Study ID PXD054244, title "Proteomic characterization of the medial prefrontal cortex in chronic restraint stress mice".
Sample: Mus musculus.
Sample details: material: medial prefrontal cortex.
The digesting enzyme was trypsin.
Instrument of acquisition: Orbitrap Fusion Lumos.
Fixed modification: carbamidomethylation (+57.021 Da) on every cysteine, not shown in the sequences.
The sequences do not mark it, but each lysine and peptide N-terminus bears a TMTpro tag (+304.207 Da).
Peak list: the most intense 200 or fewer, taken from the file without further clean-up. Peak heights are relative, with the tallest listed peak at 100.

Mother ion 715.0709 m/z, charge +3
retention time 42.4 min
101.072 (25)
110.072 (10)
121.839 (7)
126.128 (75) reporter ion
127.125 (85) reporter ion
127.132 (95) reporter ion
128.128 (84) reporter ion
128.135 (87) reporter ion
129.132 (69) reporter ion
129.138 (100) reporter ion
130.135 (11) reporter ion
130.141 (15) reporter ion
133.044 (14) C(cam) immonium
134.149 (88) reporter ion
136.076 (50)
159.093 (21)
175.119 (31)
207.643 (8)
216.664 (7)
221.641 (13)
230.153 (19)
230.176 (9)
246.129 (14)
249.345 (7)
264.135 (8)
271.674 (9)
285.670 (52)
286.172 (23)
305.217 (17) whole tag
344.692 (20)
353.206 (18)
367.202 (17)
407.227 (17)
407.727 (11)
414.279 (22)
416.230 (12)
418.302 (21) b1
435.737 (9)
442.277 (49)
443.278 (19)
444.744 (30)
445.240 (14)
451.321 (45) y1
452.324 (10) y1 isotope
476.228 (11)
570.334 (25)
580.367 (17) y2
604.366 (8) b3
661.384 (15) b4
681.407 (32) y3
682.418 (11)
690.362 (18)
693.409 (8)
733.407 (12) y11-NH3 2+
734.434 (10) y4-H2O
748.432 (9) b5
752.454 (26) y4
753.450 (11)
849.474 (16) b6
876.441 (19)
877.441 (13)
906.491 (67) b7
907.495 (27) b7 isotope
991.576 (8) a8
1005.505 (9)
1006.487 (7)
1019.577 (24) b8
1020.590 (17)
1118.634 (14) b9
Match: IGEGSTGIVCIATEK (almost certain)
Error: +2.7 ppm; Share of listed intensity explained: 61%; Organism: Mus musculus; Precursor neutral mass: 2142.191 Da